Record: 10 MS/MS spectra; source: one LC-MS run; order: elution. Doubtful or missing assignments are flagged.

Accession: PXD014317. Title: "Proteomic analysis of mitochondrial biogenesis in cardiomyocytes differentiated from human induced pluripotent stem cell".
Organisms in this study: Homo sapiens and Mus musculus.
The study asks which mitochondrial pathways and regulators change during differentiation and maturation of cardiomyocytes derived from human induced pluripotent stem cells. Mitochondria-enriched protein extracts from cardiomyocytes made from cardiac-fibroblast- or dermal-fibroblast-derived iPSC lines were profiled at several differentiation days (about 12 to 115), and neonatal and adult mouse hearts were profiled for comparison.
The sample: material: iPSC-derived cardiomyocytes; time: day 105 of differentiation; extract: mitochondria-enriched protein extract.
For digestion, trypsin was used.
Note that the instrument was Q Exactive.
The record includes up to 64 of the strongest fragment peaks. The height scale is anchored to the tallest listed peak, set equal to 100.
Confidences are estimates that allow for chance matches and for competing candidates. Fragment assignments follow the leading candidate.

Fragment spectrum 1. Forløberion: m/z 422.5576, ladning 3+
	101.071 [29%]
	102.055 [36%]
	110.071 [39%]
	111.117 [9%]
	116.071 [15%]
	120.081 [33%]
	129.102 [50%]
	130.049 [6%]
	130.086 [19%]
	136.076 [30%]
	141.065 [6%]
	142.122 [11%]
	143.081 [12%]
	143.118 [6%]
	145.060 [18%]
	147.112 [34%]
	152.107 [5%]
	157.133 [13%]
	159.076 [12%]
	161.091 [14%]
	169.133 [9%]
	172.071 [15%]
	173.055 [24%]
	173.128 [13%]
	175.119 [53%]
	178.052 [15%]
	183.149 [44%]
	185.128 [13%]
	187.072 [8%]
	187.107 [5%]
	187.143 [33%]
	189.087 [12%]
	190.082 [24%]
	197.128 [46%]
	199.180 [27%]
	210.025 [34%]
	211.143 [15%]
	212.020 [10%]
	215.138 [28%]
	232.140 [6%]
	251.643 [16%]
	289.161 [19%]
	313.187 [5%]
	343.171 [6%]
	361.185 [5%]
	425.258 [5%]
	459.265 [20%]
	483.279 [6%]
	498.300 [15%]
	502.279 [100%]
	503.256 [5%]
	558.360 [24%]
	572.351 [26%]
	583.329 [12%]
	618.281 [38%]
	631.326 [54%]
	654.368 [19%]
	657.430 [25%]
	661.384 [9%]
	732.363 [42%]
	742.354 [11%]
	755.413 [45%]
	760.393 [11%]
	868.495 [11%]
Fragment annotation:
mz,ion
175.119,y1 +R
425.258,y3 +HI
583.329,y5 +SA
654.368,y6 +A
755.413,y7 +T
868.495,y8 +L
483.279,y9^2+ +P
173.055,b2 +DG
145.060,a2
101.071,imm Q
110.071,imm H
Suggested sequence: DGQPLTASAHIR
Estimated confidence: secure
Modifications: none
Intensity explained: 19%

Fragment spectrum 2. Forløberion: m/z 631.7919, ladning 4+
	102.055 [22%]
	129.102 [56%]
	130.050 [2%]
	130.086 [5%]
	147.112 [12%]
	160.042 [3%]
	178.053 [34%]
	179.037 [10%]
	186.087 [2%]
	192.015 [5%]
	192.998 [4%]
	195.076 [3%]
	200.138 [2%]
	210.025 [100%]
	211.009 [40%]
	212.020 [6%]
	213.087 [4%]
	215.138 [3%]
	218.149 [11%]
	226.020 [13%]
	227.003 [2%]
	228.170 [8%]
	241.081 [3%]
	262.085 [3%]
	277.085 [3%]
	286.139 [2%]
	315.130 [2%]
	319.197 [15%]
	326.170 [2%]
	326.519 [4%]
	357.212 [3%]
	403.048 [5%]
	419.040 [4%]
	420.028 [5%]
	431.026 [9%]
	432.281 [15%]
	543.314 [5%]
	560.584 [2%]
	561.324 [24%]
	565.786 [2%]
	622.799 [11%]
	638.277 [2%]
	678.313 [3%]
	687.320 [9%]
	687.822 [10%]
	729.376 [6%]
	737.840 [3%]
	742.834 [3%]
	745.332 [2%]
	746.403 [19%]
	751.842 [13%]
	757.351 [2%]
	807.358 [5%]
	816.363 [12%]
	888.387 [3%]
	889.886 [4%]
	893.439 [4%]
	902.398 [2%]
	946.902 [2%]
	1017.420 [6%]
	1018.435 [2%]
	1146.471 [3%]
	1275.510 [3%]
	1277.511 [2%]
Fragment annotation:
mz,ion
147.112,y1 +K
218.149,y2 +A
319.197,y3 +T
432.281,y4 +L
561.324,y5 +E
746.403,y7 +NA
893.439,y8 +M(+15.99)
228.170,b2 +VK
357.212,b3 +E
622.799,b10^2+
687.320,b11^2+ +E
751.842,b12^2+ +E
816.363,b13^2+ +E
889.886,b14^2+ +M(+15.99)
946.902,b15^2+ +N
129.102,y1-18
130.086,y1-17
200.138,y2-18
543.314,y5-18
729.376,y7-17
678.313,b11-18^2+
742.834,b12-18^2+
807.358,b13-18^2+
315.130,int(NAE)
102.055,imm E
687.822,b11^2+ isotope
Suggested sequence: VKEMNERLEDEEEM(+15.99)NAELTAK
Estimated confidence: secure
Modifications: oxidation on M14
Intensity explained: 48%

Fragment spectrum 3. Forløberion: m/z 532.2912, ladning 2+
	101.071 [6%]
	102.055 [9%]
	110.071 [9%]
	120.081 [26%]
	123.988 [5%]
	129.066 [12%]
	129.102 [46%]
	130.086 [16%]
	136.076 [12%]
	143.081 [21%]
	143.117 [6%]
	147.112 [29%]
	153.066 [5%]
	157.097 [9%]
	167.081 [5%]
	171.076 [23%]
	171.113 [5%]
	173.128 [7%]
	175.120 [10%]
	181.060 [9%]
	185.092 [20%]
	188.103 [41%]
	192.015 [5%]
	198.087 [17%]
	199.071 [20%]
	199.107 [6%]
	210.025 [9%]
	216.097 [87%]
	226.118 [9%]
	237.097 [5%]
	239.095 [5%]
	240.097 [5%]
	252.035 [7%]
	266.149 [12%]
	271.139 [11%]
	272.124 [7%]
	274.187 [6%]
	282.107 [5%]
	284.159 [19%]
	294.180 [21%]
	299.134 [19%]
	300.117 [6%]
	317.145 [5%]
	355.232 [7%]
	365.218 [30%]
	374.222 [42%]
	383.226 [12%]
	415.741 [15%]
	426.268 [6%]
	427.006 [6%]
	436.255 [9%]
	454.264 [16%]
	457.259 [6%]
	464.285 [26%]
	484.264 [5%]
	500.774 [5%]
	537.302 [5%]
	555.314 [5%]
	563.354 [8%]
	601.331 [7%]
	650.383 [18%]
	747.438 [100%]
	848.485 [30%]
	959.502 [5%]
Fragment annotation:
mz,ion
147.112,y1 +K
747.438,y7
374.222,y7^2+
848.485,y8 +T
216.097,b2 +QS
317.145,b3 +T
129.102,y1-18
130.086,y1-17
365.218,y7-18^2+
415.741,y8-18^2+
198.087,b2-18
199.071,b2-17
299.134,b3-18
300.117,b3-17
101.071,a1
188.103,a2
Suggested sequence: QSTLASSNKK
Estimated confidence: probable
Modifications: none
Intensity explained: 52%

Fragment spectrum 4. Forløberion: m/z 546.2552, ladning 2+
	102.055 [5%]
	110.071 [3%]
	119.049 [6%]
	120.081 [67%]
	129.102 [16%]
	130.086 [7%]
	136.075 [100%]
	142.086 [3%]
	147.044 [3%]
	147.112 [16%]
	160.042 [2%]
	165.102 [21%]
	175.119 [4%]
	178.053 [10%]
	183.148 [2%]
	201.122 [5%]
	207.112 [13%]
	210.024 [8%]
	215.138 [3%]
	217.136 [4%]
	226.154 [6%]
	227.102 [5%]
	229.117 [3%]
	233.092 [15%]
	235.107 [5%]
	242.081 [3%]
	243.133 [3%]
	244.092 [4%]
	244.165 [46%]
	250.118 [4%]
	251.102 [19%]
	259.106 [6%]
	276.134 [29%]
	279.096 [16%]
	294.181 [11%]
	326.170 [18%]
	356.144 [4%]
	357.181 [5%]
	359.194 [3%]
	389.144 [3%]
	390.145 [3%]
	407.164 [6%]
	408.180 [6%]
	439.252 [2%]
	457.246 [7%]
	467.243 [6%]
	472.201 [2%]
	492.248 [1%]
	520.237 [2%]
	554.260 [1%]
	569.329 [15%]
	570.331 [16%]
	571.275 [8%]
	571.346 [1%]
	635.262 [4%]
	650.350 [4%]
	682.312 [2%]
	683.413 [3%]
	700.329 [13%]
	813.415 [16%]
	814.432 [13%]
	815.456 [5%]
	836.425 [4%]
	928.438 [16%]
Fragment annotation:
mz,ion
147.112,y1 +K
700.329,y6
813.415,y7 +I
928.438,y8 +D
279.096,b2 +YD
129.102,y1-18
130.086,y1-17
520.237,y5-17
682.312,y6-18
251.102,a2
201.122,int(DI-28)
229.117,int(DI)
244.092,int(ADG)
120.081,imm F
136.075,imm Y
Suggested sequence: YDIYFADGK
Estimated confidence: favoured

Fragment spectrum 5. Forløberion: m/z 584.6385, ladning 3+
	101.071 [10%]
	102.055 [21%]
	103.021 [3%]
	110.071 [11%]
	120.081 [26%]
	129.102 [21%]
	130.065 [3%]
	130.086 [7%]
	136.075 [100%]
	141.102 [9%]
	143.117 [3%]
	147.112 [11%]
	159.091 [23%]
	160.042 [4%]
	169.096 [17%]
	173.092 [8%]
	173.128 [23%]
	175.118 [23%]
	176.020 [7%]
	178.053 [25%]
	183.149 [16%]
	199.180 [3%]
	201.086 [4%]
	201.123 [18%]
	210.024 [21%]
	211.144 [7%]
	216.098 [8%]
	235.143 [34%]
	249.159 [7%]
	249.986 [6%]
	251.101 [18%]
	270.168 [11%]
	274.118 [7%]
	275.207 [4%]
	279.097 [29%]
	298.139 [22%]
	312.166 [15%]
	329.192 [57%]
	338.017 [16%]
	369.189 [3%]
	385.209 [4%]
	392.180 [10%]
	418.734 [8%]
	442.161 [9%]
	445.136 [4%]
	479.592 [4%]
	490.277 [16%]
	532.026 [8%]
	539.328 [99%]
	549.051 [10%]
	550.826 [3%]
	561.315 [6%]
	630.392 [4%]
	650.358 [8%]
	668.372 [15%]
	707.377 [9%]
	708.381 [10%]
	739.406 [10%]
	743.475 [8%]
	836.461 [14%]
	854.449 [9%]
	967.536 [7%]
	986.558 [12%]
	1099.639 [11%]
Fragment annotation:
mz,ion
175.118,y1 +R
329.192,y3 +PG
539.328,y5 +PI
270.168,y5^2+
668.372,y6 +E
739.406,y7 +A
836.461,y8 +P
418.734,y8^2+
201.123,b2 +LS
312.166,y3-17
650.358,y6-18
369.189,b3-18
173.128,a2
298.139,int(PAE)
101.071,imm Q
102.055,imm E
159.091,imm W
Suggested sequence: LSWSQLGGSPAEPIPGR
Estimated confidence: probable
Modifications: none
Intensity explained: 40%

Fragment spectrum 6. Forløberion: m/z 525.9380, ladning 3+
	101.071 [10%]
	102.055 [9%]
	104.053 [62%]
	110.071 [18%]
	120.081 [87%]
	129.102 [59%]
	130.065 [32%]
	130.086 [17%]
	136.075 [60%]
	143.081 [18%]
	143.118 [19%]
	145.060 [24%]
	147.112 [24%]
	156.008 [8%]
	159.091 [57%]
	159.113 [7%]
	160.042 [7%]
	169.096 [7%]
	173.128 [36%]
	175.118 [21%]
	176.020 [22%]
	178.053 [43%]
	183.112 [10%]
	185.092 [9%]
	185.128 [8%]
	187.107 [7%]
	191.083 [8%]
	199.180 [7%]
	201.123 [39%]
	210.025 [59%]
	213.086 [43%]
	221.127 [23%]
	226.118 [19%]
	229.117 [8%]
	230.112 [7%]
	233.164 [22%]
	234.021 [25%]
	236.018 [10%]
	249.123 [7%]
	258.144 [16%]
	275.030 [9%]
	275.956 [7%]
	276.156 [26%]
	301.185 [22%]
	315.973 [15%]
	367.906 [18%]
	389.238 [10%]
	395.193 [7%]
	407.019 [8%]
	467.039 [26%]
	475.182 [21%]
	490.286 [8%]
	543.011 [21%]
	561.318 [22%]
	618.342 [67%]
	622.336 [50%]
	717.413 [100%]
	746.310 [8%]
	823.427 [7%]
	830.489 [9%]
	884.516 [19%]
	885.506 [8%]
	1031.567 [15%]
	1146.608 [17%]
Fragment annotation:
mz,ion
147.112,y1 +K
276.156,y2 +E
389.238,y3 +L
490.286,y4 +T
561.318,y5 +A
618.342,y6 +G
717.413,y7 +V
830.489,y8 +I
145.060,b2 +GS
746.310,b7
129.102,y1-18
130.086,y1-17
258.144,y2-18
226.118,b3-18
230.112,int(GAT)
102.055,imm E
159.091,imm W
Suggested sequence: GSVDSNWIVGATLEK
Estimated confidence: secure
Modifications: none
Intensity explained: 32%

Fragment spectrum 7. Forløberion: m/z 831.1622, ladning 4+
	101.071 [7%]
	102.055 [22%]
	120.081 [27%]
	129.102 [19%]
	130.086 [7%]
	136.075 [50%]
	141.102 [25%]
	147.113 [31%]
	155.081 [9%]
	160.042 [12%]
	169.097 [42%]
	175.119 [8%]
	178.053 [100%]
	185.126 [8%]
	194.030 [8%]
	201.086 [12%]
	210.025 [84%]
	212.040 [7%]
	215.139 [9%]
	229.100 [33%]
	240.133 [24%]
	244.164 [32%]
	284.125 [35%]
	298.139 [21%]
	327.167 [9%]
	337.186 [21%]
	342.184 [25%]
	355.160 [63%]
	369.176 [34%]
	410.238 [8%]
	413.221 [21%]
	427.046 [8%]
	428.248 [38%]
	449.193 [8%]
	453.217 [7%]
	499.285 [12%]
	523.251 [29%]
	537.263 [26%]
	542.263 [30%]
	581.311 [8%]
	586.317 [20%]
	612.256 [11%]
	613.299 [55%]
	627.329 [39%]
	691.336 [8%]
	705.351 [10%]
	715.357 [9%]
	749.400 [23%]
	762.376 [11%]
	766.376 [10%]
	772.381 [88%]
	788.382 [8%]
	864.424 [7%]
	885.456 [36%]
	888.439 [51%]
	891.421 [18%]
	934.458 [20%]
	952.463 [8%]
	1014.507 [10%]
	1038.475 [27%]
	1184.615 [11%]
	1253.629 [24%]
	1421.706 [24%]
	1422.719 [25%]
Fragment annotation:
mz,ion
147.113,y1 +K
244.164,y2 +P
428.248,y4 +PS
499.285,y5 +A
586.317,y6 +S
715.357,y7 +E
772.381,y8 +G
885.456,y9 +L
1014.507,y10 +E
1253.629,y13 +PAA
1421.706,y15 +PA
888.439,y19^2+
952.463,y21^2+ +GA
201.086,b2 +AE
298.139,b3 +P
542.263,b5 +ML
613.299,b6 +A
129.102,y1-18
130.086,y1-17
410.238,y4-18
240.133,int(APA)
284.125,int(PGE)
327.167,int(TGAP)
337.186,int(APAP)
342.184,int(PML)
355.160,int(APGE)
369.176,int(APAE)
413.221,int(PMLA)
523.251,int(PGEAPA)
537.263,int(PAPAEA)
581.311,int(PMLAPA)
102.055,imm E
1422.719,y15 isotope
Suggested sequence: AEPMLAPAPAPAEATGAPGEAPAPAAELGESAPSPK
Estimated confidence: probable
Modifications: none
Intensity explained: 57%

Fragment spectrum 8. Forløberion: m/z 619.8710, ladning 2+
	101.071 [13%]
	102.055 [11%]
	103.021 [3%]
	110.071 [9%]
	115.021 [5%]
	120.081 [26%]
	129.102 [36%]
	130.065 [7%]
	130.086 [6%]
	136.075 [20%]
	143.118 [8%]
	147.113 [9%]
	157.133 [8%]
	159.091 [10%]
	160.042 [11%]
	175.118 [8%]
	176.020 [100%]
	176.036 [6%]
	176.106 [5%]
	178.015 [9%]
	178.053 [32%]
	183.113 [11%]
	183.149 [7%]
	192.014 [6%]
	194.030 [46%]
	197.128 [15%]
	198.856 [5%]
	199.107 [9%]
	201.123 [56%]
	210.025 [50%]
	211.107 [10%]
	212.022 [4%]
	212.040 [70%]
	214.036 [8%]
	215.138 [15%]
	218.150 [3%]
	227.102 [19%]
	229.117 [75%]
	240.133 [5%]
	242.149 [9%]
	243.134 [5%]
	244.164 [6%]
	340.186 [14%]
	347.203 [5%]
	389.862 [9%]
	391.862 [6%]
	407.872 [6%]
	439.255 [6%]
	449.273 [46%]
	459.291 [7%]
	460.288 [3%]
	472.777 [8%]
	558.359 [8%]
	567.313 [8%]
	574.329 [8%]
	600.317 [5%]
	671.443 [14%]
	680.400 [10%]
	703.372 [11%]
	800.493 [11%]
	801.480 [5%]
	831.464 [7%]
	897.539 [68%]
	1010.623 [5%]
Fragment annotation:
mz,ion
147.113,y1 +K
218.150,y2 +A
459.291,y4 +QL
558.359,y5 +V
671.443,y6 +L
800.493,y7 +E
897.539,y8 +P
449.273,y8^2+
1010.623,y9 +I
229.117,b2 +EV
439.255,b4 +IP
129.102,y1-18
130.086,y1-17
211.107,b2-18
102.055,a1
201.123,a2
340.186,int(IPE)
567.313,int(PELVQ)
680.400,int(PELVQL)
101.071,imm Q
Suggested sequence: EVIPELVQLAK
Estimated confidence: secure
Modifications: none
Intensity explained: 40%

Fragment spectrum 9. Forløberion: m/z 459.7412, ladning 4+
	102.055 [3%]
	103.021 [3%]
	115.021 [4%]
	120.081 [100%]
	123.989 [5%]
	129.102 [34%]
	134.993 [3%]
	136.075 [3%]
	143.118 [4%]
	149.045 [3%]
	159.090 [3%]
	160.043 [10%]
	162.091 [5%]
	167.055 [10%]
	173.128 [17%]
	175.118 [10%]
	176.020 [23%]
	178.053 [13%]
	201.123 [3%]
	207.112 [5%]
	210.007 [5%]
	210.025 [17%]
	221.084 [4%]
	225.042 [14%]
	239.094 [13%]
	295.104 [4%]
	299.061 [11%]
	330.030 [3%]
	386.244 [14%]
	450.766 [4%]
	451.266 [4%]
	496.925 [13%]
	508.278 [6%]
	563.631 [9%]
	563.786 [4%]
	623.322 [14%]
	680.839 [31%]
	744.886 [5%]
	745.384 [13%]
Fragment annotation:
mz,ion
175.118,y1 +R
386.244,y6^2+
450.766,y7^2+ +E
508.278,y8^2+ +D
623.322,y10^2+ +TE
680.839,y11^2+ +D
744.886,y12^2+ +K
496.925,y12^3+
563.631,y14^3+ +SL
207.112,a2
173.128,int(SL-28)
201.123,int(SL)
102.055,imm E
120.081,imm F
451.266,y7^2+ isotope
Suggested sequence: FSLKDTEDEVRDIIR
Estimated confidence: secure
Modifications: none
Intensity explained: 53%

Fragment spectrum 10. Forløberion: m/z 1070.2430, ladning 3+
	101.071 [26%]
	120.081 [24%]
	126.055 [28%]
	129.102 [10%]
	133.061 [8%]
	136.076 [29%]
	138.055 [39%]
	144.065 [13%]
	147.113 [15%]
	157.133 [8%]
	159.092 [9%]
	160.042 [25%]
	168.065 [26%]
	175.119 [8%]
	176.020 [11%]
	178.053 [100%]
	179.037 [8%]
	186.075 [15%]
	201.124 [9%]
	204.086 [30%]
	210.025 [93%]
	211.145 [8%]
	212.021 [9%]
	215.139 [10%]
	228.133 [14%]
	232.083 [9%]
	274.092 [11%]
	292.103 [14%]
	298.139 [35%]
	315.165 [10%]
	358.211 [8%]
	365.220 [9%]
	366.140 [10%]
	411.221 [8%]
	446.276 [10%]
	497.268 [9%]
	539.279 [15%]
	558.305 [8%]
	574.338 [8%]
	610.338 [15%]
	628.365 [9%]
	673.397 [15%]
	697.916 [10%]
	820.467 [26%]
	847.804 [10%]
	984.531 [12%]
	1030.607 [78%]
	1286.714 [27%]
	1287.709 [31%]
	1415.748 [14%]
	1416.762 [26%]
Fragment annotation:
mz,ion
147.113,y1 +K
446.276,y3 +WL
574.338,y4 +Q
673.397,y5 +V
820.467,y6 +F
1030.607,y8 +PI
1286.714,y11 +GAQ
1415.748,y12 +E
228.133,b2 +LN
315.165,b3 +S
628.365,b6 +LTV
984.531,b10
129.102,y1-18
298.139,b3-17
411.221,b4-17
358.211,int(PIF)
539.279,int(PAELQ)
101.071,imm Q
120.081,imm F
159.092,imm W
1287.709,y11 isotope
Suggested sequence: LNSLTVVAGEPAELQASIEGAQPIFVQWLK
Estimated confidence: probable
Modifications: none
Intensity explained: 40%